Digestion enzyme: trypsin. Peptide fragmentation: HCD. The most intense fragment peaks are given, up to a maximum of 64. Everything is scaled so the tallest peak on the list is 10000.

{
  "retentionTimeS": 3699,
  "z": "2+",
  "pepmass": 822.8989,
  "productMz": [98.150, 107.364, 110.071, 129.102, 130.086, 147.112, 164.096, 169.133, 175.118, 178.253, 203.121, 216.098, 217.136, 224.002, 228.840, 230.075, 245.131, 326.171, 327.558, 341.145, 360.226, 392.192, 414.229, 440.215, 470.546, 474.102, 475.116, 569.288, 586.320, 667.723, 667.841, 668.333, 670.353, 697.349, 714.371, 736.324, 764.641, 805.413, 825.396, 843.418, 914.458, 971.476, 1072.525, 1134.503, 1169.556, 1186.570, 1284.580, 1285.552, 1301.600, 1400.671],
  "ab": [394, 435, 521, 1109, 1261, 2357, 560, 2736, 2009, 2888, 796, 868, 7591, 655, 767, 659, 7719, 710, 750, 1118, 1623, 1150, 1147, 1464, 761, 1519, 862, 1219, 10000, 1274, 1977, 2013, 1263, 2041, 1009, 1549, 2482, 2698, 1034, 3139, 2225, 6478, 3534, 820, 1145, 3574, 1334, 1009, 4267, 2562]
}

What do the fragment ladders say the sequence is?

The precursor at m/z 822.8989 with charge 2+ has a neutral mass of 1643.783 Da.

y-ion series, C-terminus onward, starting at 19.018 (water plus a proton):
y1 147.112: +128.094 = K
y3 360.226: +213.114 = a gap (could be G + R, or N + V, in either order)
y5 586.320: +226.094 = a gap (could be E + P, in either order)
y6 714.371: +128.051 = Q
y7 843.418: +129.047 = E
y8 914.458: +71.040 = A
y9 971.476: +57.018 = G
y10 1072.525: +101.049 = T
y11 1186.570: +114.045 = N
y12 1301.600: +115.030 = D
y13 1400.671: +99.071 = V
Last y ion to MH+: 244.12 = a gap (could be F + P, or L/I + M, in either order)

Combined: [gap 244.12]VDNTGAEQ[gap 226.094][gap 213.114]K. These steps give only the mass of each gap.

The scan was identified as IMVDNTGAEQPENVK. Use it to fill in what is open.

IM accounts for the 244.12 gap (calc. 244.125).
PE accounts for the 226.094 gap (calc. 226.095).
NV accounts for the 213.114 gap (calc. 213.111).
The peptide's calculated mass is 1643.782 Da.

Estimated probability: 0.99
Assigned peaks:
147.112,y1
360.226,y3
586.320,y5
714.371,y6
843.418,y7
914.458,y8
971.476,y9
1072.525,y10
1186.570,y11
1301.600,y12
1400.671,y13
245.131,b2
129.102,y1-H2O
130.086,y1-NH3
569.288,y5-NH3
697.349,y6-NH3
1169.556,y11-NH3
1284.580,y12-NH3
217.136,a2
216.098,int(NT)
230.075,int(DN)
341.145,int(PEN)
440.215,int(PENV)